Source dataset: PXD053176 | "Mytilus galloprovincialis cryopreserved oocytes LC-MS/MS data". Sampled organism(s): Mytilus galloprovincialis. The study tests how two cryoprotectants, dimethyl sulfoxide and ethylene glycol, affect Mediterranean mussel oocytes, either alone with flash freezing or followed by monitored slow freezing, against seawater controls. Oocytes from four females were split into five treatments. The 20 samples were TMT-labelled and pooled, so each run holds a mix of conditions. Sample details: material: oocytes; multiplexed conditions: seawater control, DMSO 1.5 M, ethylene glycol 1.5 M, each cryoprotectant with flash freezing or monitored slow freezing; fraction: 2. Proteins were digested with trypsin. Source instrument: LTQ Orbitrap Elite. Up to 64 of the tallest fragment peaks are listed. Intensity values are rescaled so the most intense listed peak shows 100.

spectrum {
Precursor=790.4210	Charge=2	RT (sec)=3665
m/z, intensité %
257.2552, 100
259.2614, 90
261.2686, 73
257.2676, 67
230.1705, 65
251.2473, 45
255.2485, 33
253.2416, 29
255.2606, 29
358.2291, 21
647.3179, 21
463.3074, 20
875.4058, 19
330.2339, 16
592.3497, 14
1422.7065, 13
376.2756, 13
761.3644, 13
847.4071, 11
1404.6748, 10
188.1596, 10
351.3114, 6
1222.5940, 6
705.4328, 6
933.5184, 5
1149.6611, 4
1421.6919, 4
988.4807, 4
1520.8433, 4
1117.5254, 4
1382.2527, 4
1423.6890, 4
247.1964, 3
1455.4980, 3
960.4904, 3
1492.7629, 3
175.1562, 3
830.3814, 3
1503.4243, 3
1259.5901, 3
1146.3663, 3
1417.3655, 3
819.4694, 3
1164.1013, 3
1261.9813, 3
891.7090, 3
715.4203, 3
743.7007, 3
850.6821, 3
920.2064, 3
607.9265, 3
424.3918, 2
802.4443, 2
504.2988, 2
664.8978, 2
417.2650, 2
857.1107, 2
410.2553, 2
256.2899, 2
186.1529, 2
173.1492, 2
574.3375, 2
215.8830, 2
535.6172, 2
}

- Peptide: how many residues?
  Number of residues: 10.

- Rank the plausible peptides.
  1. [+229.1629]-QSSDNNIESK[+229.1629] - confident

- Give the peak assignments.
  tag ion (230.1705); a1 (330.2339); b1 (358.2291); y1 (376.2756); a2 (417.2650); y2 (463.3074); a3 (504.2988); y3-H2O (574.3375); y3 (592.3497); b4 (647.3179); y4 (705.4328); b5 (761.3644); y5-NH3 (802.4443); y5 (819.4694); a6 (847.4071); b6 (875.4058); y6 (933.5184); a7 (960.4904); b7 (988.4807); b8 (1117.5254); y9 (1222.5940)

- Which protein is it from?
  Vitellogenin domain-containing protein (MGAL_10B068583, A0A8B6DJL7), residues 630 to 639.